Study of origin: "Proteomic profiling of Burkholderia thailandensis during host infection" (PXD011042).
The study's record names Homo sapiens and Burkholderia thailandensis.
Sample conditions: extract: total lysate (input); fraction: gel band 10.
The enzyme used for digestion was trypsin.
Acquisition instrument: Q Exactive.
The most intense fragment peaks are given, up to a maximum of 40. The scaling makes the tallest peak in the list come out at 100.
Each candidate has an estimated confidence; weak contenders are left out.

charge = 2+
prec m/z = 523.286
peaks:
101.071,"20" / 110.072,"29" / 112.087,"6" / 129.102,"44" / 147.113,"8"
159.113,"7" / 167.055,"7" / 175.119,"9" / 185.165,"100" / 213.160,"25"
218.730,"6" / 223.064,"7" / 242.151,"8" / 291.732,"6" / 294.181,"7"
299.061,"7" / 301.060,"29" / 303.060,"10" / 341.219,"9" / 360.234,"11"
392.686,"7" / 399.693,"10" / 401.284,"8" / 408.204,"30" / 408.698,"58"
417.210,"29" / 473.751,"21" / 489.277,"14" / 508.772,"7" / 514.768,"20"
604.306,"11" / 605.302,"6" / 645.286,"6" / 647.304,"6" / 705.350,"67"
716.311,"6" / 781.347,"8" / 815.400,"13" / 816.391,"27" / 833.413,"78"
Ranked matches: {"VIQTDEKGR": "99%"}
Formula: C43H76N14O16
Calculated mass: 1044.5564 Da
Explained intensity: 71%
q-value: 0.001
Source protein: Polyribonucleotide nucleotidyltransferase (pnp, Q2SZN9)
Species: Burkholderia thailandensis
Peak assignments: {"Q immonium": 101.071, "R-NH3 immonium": 112.087, "y1": 175.119, "a2": 185.165, "b2": 213.160, "int IQ": 242.151, "b3": 341.219, "y3": 360.234, "y7-H2O++": 408.204, "y7-NH3++": 408.698, "y7++": 417.210, "y8++": 473.751, "y4": 489.277, "parent-NH3++": 514.768, "y5": 604.306, "y6": 705.350, "y7-H2O": 815.400, "y7-NH3": 816.391, "y7": 833.413}